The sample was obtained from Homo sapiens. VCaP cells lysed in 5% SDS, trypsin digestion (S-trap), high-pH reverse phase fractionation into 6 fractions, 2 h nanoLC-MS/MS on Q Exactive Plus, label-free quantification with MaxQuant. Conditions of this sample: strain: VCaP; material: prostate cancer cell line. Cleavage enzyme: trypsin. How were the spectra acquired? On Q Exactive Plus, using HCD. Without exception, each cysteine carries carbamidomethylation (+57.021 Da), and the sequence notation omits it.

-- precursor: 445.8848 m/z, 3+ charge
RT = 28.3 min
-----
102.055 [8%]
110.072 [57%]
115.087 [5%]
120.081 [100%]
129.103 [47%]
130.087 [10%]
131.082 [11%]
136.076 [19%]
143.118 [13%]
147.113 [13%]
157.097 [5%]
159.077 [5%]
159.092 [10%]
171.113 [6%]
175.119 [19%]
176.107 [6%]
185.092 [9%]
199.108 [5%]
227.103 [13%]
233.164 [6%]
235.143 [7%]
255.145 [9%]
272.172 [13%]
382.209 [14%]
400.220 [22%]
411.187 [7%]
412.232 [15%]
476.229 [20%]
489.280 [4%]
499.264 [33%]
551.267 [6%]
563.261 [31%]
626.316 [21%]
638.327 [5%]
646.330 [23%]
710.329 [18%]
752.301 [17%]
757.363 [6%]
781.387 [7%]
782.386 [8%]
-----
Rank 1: KSPSPEFSGM[Oxidation]PR (confident, 99%)
Modifications: oxidation on M10; Chemical formula: C57H90N16O19S; Theoretical neutral mass: 1334.6289 Da; Precursor error: +2.8 ppm; Intensity explained: 59%; Measured neutral mass: 1334.633 Da
Annotated peaks: {"y1": 175.119, "y2": 272.172, "y4": 476.229, "y5": 563.261, "y6": 710.329, "b3(2+)": 157.097, "b4": 400.220, "b6": 626.316, "y2-NH3": 255.145, "y4-CH4SO": 412.232, "y5-CH4SO": 499.264, "y6-CH4SO": 646.330, "y7-H2O(2+)": 411.187, "b2-NH3": 199.108, "b4-H2O": 382.209, "internal SP": 185.092, "internal PE": 227.103, "Imm-E": 102.055, "Imm-F": 120.081}